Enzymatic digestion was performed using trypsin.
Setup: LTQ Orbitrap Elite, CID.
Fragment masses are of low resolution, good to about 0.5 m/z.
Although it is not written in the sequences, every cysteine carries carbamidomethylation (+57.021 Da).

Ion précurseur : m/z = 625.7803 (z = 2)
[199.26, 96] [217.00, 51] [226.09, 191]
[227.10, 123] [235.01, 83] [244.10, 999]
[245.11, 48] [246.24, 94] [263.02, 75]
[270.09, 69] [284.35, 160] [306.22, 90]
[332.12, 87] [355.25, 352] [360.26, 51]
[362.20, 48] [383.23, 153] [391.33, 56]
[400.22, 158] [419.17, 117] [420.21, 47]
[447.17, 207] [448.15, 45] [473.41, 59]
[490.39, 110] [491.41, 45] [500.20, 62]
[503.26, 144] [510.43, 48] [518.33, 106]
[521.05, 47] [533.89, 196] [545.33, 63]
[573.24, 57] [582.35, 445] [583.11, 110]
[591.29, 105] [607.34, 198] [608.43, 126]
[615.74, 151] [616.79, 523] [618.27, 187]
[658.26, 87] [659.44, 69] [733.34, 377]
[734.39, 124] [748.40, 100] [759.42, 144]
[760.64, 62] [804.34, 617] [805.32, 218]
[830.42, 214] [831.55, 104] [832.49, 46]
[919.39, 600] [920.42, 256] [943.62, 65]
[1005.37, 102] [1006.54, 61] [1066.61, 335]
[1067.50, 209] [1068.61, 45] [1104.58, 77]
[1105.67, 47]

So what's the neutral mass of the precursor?
From (m/z − 1.00728) × 2 we get 1249.546 Da.

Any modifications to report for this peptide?
Negative.

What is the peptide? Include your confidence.
SPFDADDQEVK
Estimated probability: 99%

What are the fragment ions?
y2 (246.24), b3 (332.12), a4 (419.17), b4 (447.17), b4 M+1 (448.15), b5-H2O (500.20), y4 (503.26), b5 (518.33), y9^2 (533.89), y10-H2O^2 (573.24), y10^2 (582.35), p-H2O^2 (616.79), y5 (618.27), y6 (733.34), y6 M+1 (734.39), b7 (748.40), y7 (804.34), y7 M+1 (805.32), y8 (919.39), y8 M+1 (920.42), b9 (1005.37), b9 M+1 (1006.54), y9 (1066.61), y9 M+1 (1067.50), b10 (1104.58), b10 M+1 (1105.67)

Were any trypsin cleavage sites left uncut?
None.

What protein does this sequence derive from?
Putative phosphoesterase HNR31_001748 (HNR31_001748, A0A7V9Z6H1), residues 39 to 49.

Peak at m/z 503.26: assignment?
Ion y4 is the peak at m/z 503.26: the last 4 residues (QEVK), charge 1+.